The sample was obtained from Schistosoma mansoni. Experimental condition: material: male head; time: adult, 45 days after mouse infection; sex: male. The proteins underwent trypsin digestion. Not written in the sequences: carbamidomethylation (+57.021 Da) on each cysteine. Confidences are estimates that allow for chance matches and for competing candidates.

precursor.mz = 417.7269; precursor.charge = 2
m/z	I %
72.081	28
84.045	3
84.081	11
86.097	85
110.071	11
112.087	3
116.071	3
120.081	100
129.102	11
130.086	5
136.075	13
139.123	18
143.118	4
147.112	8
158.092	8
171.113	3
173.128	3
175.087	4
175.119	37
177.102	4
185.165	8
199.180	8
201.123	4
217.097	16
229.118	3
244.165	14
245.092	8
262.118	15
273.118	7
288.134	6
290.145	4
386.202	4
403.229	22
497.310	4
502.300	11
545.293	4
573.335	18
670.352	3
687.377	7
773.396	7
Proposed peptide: FNAVLDR
How sure: confident
Runners-up: none
Elemental formula: C37H59N11O11; Share of listed intensity explained: 70%; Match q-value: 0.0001
Labelled peaks: {"120.081": "imm(F)", "86.097": "imm(L/I)", "175.119": "y1", "72.081": "imm(V)", "403.229": "y3", "573.335": "y5", "262.118": "b2", "502.300": "y4", "245.092": "b2-NH3", "158.092": "y1-NH3", "687.377": "y6", "273.118": "y2-NH3", "386.202": "y3-NH3", "143.118": "int AV-CO", "290.145": "y2", "201.123": "int LD-CO", "171.113": "int AV", "670.352": "y6-NH3", "229.118": "int LD", "112.087": "imm(R-NH3)"}